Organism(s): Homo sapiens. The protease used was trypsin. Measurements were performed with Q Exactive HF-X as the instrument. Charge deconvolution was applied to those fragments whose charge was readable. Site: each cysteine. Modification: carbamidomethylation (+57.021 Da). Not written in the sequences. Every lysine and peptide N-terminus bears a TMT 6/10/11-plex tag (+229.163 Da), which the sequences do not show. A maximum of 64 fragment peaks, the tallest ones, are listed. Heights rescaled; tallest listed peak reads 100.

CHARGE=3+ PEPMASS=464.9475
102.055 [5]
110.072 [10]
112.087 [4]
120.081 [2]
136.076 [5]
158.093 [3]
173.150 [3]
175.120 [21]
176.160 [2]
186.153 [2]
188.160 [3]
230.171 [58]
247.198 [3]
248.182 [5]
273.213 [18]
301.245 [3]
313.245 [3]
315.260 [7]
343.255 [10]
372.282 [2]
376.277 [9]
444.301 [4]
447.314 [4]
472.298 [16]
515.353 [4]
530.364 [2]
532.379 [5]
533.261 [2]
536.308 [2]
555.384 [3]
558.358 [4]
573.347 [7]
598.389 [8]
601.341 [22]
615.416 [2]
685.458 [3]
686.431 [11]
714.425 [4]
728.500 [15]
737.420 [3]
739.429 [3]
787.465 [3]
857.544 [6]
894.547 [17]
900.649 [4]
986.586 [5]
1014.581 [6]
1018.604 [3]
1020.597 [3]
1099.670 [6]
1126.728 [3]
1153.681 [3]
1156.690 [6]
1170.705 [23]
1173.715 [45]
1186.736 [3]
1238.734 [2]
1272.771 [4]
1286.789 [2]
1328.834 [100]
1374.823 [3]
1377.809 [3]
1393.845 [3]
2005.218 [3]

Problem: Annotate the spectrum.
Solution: 175.120 -> y1, 532.379 -> y2, 343.255 -> b1, 472.298 -> b2, 601.341 -> b3, 714.425 -> b4, 158.093 -> y1-NH3, 515.353 -> y2-NH3, 615.416 -> y3-CH4SO, 728.500 -> y4-CH4SO, 857.544 -> y5-CH4SO, 986.586 -> y6-CH4SO, 315.260 -> a1, 444.301 -> a2, 573.347 -> a3, 686.431 -> a4, 102.055 -> E immonium, 112.087 -> R-NH3 immonium, 230.171 -> tag ion

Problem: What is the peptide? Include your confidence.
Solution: LEEIM(ox)KR (0.85) / IEEIM(ox)KR (0.10)
Mass alone cannot separate the I and L versions.

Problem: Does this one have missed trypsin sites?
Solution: The enzyme failed to cut after K6, giving a count of 1.

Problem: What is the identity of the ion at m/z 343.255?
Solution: That peak, m/z 343.255, is b1: the first residue (L), charge 1+.

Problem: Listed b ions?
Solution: b1, b2, b3 and b4.